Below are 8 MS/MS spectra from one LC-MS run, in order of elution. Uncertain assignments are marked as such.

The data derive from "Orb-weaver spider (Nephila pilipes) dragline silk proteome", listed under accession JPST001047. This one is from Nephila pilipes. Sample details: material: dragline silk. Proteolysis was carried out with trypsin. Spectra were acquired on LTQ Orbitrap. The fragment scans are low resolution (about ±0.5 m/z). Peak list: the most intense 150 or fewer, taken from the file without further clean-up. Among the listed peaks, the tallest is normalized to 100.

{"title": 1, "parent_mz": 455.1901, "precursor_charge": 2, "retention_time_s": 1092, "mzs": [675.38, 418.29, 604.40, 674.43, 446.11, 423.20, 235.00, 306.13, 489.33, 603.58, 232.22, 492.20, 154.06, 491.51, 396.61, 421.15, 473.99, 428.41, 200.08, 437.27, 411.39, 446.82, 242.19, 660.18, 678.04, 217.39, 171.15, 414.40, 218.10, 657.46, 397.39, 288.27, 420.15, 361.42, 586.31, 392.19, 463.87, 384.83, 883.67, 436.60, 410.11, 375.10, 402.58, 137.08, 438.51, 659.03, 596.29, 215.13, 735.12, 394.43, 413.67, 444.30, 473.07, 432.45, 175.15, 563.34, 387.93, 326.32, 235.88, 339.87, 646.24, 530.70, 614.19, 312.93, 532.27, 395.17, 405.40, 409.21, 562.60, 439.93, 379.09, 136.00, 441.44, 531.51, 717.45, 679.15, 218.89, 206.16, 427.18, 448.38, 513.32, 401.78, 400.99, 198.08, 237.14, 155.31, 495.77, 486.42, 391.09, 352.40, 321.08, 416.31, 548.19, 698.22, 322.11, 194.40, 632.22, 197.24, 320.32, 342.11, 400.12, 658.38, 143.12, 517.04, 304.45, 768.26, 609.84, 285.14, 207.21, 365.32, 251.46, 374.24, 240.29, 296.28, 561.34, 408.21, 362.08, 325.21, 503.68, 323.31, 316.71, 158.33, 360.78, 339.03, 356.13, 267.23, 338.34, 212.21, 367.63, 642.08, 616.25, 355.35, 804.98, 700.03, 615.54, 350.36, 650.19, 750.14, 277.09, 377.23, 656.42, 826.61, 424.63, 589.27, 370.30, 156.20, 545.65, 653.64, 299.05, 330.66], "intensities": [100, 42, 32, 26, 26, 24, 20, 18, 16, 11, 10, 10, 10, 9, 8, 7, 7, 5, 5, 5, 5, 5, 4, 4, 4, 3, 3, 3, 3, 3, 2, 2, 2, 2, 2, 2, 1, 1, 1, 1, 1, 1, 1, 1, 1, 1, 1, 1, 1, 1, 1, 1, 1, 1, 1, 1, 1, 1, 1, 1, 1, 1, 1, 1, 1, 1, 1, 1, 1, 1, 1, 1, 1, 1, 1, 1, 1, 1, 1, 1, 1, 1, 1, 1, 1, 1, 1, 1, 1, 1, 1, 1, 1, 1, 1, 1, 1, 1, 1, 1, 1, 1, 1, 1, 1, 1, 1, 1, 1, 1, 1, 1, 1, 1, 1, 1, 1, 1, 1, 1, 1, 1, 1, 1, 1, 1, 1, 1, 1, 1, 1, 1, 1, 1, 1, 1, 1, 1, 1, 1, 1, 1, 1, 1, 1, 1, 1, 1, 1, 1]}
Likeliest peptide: SM[Oxidation]AN[Deamidated]AGEGR
Probability correct: 99%
Mods: oxidation on M2 and deamidation on N4
Source protein: Uncharacterized protein (NPIL_72661, A0A8X6MMH5)
Measured neutral mass: 908.366 Da
Matched peaks: 675.38: y7, 418.29: y4, 604.40: y6, 446.11: precursor-H2O 2+, 235.00: b2, 306.13: b3, 489.33: y5, 232.22: y2, 492.20: b5, 421.15: b4, 660.18: b7-H2O, 218.10: b2-NH3, 657.46: y7-H2O, 288.27: b3-H2O, 361.42: y3, 658.38: y7-H2O isotope

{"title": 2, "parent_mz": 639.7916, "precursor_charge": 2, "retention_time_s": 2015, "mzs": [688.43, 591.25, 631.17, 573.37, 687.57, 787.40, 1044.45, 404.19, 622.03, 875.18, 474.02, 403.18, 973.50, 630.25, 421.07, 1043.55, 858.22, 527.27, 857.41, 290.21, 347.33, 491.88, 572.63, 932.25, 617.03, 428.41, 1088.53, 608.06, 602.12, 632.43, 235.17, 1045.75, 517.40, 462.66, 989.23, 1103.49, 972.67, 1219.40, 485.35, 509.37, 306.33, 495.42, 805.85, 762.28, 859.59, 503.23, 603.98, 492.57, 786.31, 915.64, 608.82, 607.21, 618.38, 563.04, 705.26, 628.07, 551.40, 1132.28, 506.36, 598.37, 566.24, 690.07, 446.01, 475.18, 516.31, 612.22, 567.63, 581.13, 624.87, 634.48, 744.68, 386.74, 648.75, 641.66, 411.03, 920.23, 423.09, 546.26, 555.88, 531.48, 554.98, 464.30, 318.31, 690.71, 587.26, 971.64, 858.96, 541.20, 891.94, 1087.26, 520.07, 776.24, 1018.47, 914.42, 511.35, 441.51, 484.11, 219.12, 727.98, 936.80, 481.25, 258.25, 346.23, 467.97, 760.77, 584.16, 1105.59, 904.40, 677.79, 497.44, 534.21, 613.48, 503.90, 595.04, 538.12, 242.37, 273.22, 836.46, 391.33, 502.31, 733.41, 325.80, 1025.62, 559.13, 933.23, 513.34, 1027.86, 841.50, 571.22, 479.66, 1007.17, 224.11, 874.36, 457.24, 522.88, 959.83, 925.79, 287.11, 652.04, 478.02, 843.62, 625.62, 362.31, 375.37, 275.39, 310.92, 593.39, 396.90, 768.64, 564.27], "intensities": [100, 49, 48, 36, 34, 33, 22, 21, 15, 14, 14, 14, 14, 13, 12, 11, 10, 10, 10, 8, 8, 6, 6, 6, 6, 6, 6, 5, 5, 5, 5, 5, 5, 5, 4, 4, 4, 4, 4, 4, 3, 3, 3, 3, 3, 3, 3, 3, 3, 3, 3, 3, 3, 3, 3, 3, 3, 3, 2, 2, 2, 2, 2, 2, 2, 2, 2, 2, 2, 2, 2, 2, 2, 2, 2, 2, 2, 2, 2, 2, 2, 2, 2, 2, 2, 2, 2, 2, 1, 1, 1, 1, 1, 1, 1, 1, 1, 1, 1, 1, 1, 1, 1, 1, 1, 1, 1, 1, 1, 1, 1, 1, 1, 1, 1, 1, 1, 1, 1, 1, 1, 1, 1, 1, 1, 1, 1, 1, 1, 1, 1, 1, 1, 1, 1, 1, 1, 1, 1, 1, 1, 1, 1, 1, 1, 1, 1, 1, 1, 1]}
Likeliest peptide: SM[Oxidation]ADAVGGGLGGN[Deamidated]R
Probability correct: 85%
Mods: oxidation on M2 and deamidation on N13
Source protein: Uncharacterized protein (NPIL_72661, A0A8X6MMH5)
Measured neutral mass: 1277.569 Da
Matched peaks: 688.43: y8, 591.25: b6, 573.37: b6-H2O, 787.40: y9, 1044.45: y12, 404.19: y4, 875.18: b10, 474.02: b5-H2O, 403.18: b4-H2O, 973.50: y11, 630.25: b7-H2O, 421.07: b4, 858.22: y10, 857.41: b10-H2O, 290.21: y2, 347.33: y3, 932.25: b11, 235.17: b2, 517.40: y5, 762.28: b9, 705.26: b8, 475.18: b5-H2O isotope, 933.23: b11 isotope

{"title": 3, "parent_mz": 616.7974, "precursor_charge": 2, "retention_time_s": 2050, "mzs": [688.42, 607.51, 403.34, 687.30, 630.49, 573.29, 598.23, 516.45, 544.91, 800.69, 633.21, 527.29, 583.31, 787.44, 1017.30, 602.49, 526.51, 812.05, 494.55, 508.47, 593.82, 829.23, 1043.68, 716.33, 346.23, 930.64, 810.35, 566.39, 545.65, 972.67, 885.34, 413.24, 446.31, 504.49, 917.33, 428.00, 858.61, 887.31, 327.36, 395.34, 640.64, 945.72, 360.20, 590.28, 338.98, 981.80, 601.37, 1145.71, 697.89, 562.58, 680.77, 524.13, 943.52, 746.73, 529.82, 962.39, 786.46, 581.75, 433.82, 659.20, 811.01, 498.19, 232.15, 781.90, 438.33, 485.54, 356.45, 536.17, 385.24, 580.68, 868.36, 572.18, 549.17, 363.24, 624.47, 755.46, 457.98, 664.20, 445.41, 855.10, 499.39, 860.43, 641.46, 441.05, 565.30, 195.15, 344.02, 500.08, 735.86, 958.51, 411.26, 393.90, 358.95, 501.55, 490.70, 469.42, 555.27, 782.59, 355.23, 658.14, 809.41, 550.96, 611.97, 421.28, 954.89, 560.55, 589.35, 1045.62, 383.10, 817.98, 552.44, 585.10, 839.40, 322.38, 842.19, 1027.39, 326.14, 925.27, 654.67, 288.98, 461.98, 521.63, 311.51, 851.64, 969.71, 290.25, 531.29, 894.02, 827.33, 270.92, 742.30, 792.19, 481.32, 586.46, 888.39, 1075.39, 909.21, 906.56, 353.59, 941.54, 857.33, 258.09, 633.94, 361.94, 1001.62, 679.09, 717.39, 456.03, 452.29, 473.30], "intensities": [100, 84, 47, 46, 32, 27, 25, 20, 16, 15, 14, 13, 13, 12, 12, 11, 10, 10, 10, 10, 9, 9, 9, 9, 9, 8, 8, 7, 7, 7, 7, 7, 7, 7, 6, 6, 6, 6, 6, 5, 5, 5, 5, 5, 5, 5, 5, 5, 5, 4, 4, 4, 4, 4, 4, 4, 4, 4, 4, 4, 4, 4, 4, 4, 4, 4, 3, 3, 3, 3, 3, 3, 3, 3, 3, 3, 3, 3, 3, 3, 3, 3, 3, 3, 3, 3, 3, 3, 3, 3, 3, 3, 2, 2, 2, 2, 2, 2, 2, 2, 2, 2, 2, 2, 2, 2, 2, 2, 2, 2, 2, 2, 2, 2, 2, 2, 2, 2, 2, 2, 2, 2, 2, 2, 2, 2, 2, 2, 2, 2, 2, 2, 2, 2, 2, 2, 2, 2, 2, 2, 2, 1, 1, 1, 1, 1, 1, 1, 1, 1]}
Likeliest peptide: STADAVGGGLGGNR via the M+1 peak
Probability correct: 90%
Mods: none
Source protein: Uncharacterized protein (NPIL_72661, A0A8X6MMH5)
Measured neutral mass: 1231.580 Da (M+1 peak)
Matched peaks: 688.42: a9, 607.51: precursor-H2O 2+, 403.34: y4, 687.30: y8, 630.49: y7, 573.29: y6, 516.45: y5, 527.29: b6-H2O, 602.49: b7, 829.23: b10, 1043.68: y12, 716.33: b9, 346.23: y3, 446.31: b5, 943.52: b12, 786.46: y9, 659.20: b8, 232.15: a3, 717.39: b9 isotope

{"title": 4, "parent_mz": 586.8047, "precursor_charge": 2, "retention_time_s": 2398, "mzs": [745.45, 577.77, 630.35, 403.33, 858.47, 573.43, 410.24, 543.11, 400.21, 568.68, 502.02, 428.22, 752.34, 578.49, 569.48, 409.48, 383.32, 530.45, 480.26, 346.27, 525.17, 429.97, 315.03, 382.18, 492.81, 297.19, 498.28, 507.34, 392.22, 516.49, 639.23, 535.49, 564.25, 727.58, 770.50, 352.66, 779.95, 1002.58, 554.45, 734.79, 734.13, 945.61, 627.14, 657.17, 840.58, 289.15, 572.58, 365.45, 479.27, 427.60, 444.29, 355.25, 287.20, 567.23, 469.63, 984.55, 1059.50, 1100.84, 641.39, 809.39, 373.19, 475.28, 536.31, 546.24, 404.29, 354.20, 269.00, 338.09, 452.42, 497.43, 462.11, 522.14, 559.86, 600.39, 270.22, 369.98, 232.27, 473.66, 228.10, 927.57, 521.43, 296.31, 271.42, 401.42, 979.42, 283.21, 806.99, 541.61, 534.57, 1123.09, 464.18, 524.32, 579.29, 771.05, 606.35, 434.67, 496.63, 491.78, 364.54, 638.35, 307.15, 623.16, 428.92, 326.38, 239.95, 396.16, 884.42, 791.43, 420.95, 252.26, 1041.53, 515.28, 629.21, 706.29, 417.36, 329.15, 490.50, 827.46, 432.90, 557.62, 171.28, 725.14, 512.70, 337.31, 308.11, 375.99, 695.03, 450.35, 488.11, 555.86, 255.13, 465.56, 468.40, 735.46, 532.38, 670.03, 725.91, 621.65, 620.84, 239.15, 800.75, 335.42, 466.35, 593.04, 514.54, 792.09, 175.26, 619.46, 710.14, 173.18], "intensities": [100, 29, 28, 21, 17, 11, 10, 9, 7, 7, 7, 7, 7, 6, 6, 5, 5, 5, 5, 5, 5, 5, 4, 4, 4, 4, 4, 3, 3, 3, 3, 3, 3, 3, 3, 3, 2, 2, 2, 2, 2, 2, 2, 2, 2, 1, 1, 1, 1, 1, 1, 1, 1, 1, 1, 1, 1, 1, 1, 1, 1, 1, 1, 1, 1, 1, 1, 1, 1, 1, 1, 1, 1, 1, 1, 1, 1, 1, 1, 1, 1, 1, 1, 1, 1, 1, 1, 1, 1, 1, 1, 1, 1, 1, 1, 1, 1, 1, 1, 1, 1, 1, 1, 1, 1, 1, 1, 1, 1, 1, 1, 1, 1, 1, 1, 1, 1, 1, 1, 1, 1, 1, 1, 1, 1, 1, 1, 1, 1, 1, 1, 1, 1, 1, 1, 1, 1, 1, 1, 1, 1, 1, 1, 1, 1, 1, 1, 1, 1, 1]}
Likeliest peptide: ITNVN[Deamidated]NLNNR
Probability correct: 98%
Mods: deamidation on N5
Source protein: GATA zinc finger domain-containing protein 14-like (AVEN_31526_1, A0A8X6T7Y5)
Measured neutral mass: 1171.595 Da
Matched peaks: 745.45: y6, 577.77: precursor-H2O 2+, 630.35: y5, 403.33: y3, 410.24: b4-H2O, 543.11: b5, 400.21: a4, 428.22: b4, 752.34: b7-H2O, 530.45: y9 2+, 525.17: b5-H2O, 498.28: y4-H2O, 516.49: y4, 639.23: b6-H2O, 770.50: b7, 404.29: y3 isotope

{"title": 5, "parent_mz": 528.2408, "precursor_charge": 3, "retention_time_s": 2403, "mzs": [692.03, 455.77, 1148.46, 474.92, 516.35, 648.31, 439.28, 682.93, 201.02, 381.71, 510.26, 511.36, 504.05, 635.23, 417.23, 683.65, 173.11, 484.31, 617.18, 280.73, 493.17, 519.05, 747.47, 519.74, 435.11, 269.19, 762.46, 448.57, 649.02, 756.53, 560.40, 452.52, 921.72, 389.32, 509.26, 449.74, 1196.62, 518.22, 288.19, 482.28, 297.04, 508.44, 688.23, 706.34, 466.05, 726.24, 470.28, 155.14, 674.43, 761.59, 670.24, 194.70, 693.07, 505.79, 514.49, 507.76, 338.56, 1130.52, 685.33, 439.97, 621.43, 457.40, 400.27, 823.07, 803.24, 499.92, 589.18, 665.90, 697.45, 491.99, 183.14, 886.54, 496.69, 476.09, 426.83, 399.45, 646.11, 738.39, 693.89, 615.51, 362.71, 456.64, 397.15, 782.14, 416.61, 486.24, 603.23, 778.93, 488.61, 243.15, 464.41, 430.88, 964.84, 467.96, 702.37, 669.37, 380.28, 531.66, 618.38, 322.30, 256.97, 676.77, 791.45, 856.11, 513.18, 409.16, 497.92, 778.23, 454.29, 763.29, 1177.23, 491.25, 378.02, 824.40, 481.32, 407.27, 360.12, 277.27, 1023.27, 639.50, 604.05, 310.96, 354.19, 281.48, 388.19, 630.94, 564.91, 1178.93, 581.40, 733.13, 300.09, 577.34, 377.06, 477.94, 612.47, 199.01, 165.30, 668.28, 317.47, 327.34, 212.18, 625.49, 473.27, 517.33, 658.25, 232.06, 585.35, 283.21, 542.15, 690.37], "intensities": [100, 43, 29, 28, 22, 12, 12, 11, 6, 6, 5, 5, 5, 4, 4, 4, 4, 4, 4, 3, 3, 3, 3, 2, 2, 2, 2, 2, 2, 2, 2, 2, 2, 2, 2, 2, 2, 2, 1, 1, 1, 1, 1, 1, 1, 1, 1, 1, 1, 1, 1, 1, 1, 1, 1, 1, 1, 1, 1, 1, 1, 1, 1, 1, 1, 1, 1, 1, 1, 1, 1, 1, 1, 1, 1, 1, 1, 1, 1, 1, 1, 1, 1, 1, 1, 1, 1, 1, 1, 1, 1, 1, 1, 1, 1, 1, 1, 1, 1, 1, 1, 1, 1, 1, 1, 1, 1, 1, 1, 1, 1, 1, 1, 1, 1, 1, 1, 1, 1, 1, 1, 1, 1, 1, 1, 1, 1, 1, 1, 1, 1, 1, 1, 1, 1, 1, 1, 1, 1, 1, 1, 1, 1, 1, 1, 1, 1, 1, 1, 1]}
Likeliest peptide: AESFSIAN[Deamidated]SDGN[Deamidated]GRR
Probability correct: 98%
Mods: deamidation on N8 and deamidation on N12
Source protein: Uncharacterized protein (NPIL_72661, A0A8X6MMH5)
Measured neutral mass: 1581.701 Da
Matched peaks: 692.03: y13 2+, 455.77: y13-H2O 3+, 1148.46: y11, 474.92: y9 2+, 648.31: y12 2+, 439.28: y8 2+, 682.93: y13-H2O 2+, 201.02: b2, 381.71: y7 2+, 635.23: b6, 417.23: b4-H2O, 173.11: a2, 617.18: b6-H2O, 280.73: y5 2+, 747.47: y14-H2O 2+, 435.11: b4, 762.46: y7, 756.53: y14 2+, 560.40: y5, 618.38: b6-H2O isotope, 763.29: y7 isotope

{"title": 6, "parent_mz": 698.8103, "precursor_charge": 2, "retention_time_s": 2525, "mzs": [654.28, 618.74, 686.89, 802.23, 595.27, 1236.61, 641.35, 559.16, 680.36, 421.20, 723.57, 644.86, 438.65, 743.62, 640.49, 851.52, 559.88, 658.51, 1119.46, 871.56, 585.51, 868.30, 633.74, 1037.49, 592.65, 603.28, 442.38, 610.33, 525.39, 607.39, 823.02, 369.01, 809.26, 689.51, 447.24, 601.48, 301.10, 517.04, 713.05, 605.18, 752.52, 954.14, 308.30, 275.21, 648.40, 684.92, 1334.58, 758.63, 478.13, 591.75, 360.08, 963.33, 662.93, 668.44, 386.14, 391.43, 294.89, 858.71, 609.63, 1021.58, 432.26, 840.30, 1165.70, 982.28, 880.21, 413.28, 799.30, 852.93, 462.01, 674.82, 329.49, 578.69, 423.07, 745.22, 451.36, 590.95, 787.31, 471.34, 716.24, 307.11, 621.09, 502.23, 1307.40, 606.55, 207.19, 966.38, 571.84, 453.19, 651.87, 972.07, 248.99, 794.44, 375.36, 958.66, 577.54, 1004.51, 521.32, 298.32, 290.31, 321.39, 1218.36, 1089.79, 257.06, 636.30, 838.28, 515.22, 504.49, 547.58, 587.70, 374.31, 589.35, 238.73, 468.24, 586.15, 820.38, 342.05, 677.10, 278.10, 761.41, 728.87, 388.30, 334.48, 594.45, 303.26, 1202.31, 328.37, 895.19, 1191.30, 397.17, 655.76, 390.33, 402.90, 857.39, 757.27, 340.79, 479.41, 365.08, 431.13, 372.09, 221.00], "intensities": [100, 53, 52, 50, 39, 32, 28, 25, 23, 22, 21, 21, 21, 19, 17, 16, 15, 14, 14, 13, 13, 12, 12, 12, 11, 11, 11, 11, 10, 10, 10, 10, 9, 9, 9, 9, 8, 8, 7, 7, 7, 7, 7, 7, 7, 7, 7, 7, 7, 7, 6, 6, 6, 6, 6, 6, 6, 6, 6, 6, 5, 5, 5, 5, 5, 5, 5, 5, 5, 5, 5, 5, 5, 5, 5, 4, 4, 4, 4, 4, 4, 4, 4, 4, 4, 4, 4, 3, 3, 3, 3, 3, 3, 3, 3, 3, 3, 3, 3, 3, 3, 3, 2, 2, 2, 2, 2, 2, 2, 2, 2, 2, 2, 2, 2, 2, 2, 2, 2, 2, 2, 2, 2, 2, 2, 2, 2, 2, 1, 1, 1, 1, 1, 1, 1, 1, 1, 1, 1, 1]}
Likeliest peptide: GYGPGYGGEGAAGAAAA
Probability correct: 99%
Mods: none
Source protein: Major ampullate spidroin 3C variant 1 (MaSp3C1, A0A8X6USJ2)
Measured neutral mass: 1395.606 Da
Matched peaks: 802.23: y11, 595.27: b6, 1236.61: b15, 559.16: y8, 1119.46: y14, 1037.49: b12, 360.08: y5, 432.26: b5, 413.28: y6-H2O, 502.23: y7, 966.38: b11, 1004.51: y13-H2O, 838.28: b9

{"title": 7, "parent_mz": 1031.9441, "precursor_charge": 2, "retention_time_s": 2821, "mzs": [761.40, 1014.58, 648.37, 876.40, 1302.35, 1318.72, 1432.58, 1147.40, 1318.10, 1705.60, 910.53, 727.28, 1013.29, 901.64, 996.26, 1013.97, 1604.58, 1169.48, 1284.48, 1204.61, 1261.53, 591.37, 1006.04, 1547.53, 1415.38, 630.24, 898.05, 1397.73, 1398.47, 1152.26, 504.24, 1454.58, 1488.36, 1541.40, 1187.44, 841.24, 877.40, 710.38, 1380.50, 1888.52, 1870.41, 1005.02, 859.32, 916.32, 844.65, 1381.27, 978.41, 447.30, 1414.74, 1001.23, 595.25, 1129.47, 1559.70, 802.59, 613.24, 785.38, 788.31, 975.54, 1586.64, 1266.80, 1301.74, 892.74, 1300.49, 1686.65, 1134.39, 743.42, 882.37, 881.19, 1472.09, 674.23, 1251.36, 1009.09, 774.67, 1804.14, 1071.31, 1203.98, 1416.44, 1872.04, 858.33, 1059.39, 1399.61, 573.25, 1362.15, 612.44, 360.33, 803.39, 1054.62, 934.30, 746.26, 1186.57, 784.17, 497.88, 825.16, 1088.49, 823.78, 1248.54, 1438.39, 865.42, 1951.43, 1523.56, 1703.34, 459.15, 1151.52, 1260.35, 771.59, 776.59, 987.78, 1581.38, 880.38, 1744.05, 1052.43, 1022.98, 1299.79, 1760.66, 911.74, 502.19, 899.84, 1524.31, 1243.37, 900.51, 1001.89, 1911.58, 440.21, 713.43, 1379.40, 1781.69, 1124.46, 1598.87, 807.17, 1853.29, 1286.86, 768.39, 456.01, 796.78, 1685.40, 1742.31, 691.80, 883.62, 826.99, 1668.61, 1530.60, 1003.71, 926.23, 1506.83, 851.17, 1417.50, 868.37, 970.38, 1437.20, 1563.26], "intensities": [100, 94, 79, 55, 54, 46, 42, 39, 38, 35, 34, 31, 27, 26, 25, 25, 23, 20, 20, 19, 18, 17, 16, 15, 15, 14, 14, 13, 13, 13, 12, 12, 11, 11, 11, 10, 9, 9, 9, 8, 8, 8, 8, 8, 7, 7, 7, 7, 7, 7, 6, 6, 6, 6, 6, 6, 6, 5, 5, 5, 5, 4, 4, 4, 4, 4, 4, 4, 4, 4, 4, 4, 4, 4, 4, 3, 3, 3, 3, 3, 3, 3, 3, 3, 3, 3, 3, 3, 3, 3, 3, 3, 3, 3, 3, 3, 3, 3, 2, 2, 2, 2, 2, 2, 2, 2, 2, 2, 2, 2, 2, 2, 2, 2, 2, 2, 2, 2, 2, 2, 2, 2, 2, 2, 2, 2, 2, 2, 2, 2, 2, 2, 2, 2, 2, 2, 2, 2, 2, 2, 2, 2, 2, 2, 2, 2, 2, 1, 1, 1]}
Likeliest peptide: GWNTGNN[Deamidated]GGGN[Deamidated]GVDLGSGSGGAR
Probability correct: 60%
Runners-up: GWNTGN[Deamidated]NGGGN[Deamidated]GVDLGSGSGGAR (40%)
Source protein: Uncharacterized protein (NPIL_72661, A0A8X6MMH5)
Measured neutral mass: 2061.874 Da
Matched peaks for the first candidate: 761.40: y9, 648.37: y8, 876.40: y10, 1302.35: b14, 1318.72: y16, 1147.40: y13, 1705.60: y20, 910.53: y21 2+, 727.28: b7-H2O, 1013.29: b11-H2O, 1604.58: y19, 1169.48: b13-H2O, 1284.48: b14-H2O, 1204.61: y14, 1261.53: y15, 591.37: y7, 1547.53: y18, 1415.38: b15, 630.24: b6, 1398.47: b15-NH3, 504.24: y6, 1454.58: b16-H2O, 1541.40: b17-H2O, 1187.44: b13, 841.24: b9-H2O, 877.40: y10 isotope, 1888.52: b22, 916.32: b10, 447.30: y5, 1129.47: y13-H2O, 1559.70: b17, 613.24: b6-NH3, 785.38: b8-NH3, 975.54: y11, 1586.64: y19-H2O, 1300.49: y16-H2O, 1686.65: b19-NH3, 1071.31: b12-NH3, 858.33: y10-H2O, 1399.61: b15-NH3 isotope, 573.25: y7-H2O, 1186.57: y14-H2O, 784.17: b8-H2O, 1088.49: b12, 459.15: b4, 1760.66: b20

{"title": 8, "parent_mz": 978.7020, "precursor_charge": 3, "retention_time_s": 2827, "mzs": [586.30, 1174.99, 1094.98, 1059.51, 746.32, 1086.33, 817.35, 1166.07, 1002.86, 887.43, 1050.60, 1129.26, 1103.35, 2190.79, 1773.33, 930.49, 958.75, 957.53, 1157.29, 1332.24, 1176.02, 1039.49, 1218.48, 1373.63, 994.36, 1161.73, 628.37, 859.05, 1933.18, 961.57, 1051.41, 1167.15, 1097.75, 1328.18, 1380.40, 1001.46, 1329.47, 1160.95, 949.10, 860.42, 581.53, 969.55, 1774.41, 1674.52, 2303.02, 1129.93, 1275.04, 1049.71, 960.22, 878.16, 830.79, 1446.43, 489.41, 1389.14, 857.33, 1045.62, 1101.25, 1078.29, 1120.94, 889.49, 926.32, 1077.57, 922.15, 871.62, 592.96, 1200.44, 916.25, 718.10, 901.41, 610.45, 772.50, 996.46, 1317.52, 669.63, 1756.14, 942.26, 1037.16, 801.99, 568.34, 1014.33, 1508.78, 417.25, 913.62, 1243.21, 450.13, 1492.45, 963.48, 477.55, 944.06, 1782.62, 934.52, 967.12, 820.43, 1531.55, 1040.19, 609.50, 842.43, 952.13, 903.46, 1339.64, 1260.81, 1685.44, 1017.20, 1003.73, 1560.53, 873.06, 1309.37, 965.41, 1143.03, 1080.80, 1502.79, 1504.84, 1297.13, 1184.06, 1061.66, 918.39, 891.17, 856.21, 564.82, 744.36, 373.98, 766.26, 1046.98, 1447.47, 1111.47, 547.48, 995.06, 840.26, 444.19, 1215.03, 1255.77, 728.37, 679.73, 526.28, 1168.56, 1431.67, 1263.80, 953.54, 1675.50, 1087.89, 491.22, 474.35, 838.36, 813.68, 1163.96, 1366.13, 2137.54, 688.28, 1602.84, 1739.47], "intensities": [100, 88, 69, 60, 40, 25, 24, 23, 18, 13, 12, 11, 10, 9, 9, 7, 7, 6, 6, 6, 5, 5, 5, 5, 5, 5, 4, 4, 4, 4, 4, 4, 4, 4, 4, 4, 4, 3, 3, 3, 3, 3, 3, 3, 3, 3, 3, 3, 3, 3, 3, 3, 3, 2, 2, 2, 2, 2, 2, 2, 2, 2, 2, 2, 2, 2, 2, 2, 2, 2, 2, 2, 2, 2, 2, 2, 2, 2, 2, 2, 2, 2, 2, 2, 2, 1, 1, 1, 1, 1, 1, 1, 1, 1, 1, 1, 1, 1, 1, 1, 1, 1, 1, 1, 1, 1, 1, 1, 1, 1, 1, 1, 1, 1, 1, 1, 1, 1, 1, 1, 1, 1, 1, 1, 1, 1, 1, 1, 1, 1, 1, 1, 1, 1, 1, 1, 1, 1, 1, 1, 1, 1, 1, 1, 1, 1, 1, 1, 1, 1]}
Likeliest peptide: NN[Deamidated]GYC[Carbamidomethyl]SC[Carbamidomethyl]SC[Carbamidomethyl]NGGGGGGNVC[Carbamidomethyl]AIAC[Carbamidomethyl]PPGC[Carbamidomethyl]R
Probability correct: 75%
Runners-up: N[Deamidated]NGYC[Carbamidomethyl]SC[Carbamidomethyl]SC[Carbamidomethyl]NGGGGGGNVC[Carbamidomethyl]AIAC[Carbamidomethyl]PPGC[Carbamidomethyl]R (15%)
Measured neutral mass: 2933.084 Da
Matched peaks for the first candidate: 586.30: y5, 1174.99: b23 2+, 1094.98: b22 2+, 1059.51: b21 2+, 746.32: y6, 817.35: y7, 1166.07: b23-H2O 2+, 1002.86: b20 2+, 887.43: b18 2+, 1050.60: b21-H2O 2+, 1773.33: b18, 930.49: y8, 1332.24: b12, 1039.49: y21 2+, 1218.48: b10, 859.05: y18 2+, 1001.46: y9, 581.53: y10 2+, 1774.41: b18 isotope, 1674.52: b17, 1446.43: b14, 489.41: y4, 857.33: b7, 926.32: b8-H2O, 1447.47: b14 isotope, 1675.50: b17 isotope